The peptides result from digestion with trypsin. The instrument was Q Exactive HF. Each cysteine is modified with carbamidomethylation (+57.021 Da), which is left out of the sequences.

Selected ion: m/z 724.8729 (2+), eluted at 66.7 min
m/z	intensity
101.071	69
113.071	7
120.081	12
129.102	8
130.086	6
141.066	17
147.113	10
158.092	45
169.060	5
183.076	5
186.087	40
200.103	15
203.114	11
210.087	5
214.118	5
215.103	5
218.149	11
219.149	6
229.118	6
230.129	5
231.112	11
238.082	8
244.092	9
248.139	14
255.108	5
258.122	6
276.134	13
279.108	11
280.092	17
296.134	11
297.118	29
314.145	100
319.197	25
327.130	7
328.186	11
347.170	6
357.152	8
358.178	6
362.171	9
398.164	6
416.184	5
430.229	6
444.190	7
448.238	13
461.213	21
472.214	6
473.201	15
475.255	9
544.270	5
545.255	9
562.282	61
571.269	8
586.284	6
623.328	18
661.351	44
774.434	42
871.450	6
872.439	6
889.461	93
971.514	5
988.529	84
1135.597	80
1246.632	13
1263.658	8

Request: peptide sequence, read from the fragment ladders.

Neutral mass 1447.731 Da (precursor m/z 724.8729, 2+).

Reading the y ions from the C-terminus, with water plus a proton (19.018) as the start:
y1 147.113: +128.095 = K
y2 218.149: +71.036 = A
y3 319.197: +101.048 = T
y4 448.238: +129.041 = E
y5 562.282: +114.044 = N
y6 661.351: +99.069 = V
y7 774.434: +113.083 = L/I
y8 889.461: +115.027 = D
y9 988.529: +99.068 = V
y10 1135.597: +147.068 = F
y11 1263.658: +128.061 = Q
Last y ion to whole peptide (MH+): 185.08 = tentatively A + N, or G + Q, order unknown

b series (read from the N-terminus; start 1.007, a proton):
b2 186.087: +185.080 = tentatively A + N, or G + Q, order unknown
b3 314.145: +128.058 = Q
b4 461.213: +147.068 = F

That gives {185.080}QFVDLVNETAK; these steps do not settle the rest. Read L as L or I.

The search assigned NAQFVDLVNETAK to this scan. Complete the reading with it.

The gap of 185.080 is NA, calculated 185.080.
Whole peptide: calculated 1447.731 Da, measured 1447.731.

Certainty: 99%
Peak assignments:
314.145 → b3
889.461 → y8
988.529 → y9
1135.597 → y10
101.071 → imm Q
562.282 → y5
158.092 → a2
661.351 → y6
774.434 → y7
186.087 → b2
297.118 → b3-NH3
319.197 → y3
461.213 → b4
623.328 → y11-H2O++
200.103 → internal-AQ
248.139 → internal-QF-CO
1246.632 → y11-NH3
276.134 → internal-QF
448.238 → y4
120.081 → imm F
218.149 → y2
296.134 → b3-H2O
328.186 → internal-VDL
147.113 → y1
362.171 → internal-FVD
244.092 → internal-NE
475.255 → internal-FVDL
545.255 → y5-NH3
1263.658 → y11
129.102 → y1-H2O
444.190 → b4-NH3
871.450 → y8-H2O
872.439 → y8-NH3
130.086 → y1-NH3
229.118 → internal-DL
430.229 → y4-H2O
347.170 → internal-AQF
544.270 → y5-H2O
215.103 → internal-VD
214.118 → internal-VN
169.060 → b2-NH3